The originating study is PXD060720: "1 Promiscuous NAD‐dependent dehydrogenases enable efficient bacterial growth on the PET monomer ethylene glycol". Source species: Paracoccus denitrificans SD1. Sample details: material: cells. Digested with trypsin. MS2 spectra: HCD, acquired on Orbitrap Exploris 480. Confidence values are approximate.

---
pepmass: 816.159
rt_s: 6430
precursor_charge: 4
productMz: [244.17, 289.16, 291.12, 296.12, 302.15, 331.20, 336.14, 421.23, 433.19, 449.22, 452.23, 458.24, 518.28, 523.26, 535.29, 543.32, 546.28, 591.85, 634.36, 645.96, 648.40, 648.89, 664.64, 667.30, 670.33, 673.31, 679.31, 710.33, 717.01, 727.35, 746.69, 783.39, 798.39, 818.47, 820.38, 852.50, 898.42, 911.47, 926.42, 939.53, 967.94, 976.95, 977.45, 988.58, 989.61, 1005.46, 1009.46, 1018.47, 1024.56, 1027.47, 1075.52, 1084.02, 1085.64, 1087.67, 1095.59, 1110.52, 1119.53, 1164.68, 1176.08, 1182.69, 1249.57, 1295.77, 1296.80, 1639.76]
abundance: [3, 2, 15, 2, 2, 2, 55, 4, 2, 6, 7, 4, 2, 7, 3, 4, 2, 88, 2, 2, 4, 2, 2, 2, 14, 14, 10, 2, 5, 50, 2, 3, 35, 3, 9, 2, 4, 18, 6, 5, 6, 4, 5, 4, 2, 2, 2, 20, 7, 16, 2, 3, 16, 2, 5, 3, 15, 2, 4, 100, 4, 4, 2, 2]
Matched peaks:
289.16: y2 +NR
452.23: y3 +Y
523.26: y4 +A
727.35: y6 +GF
798.39: y7 +A
911.47: y8 +L
1024.56: y9 +I
1095.59: y10 +A
458.24: b4
783.39: b7 +PDI
898.42: b8 +D
1249.57: b11 +STY
1639.76: b14 +KFD
820.38: b14^2+
926.42: b16^2+ +PD
976.95: b17^2+ +T
1027.47: b18^2+ +T
1084.02: b19^2+ +L
1119.53: b20^2+ +A
746.69: b20^3+
1176.08: b21^2+ +I
710.33: y6-17
967.94: b17-18^2+
1018.47: b18-18^2+
1110.52: b20-18^2+
977.45: b17^2+ M+1
Rank 1: SDRVPDIDSTYKFDPDTTLAILAGFAYNR
Estimated confidence: very high, 99%
Also possible: none found
PTMs: none; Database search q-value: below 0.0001; Protein: Cobaltochelatase subunit CobS (Pden_2189, A1B437); Position in protein: 33-61; Organism: Paracoccus denitrificans; Stretches of unproven order: S1-V4, P5-I7, S9-Y11, K12-D14, P15-D16, G24-F25, N28-R29
Further peaks fit a co-eluting peptide: GFMLPPGLAIVGFSPK/2 at m/z 815.95, with y2 244.17, y3 331.20, b3 336.14, b4 449.22, y5 535.29, b5 546.28, y6 634.36, y8 818.47, y10 988.58, y11 1085.64, y12 1182.69, y13 1295.77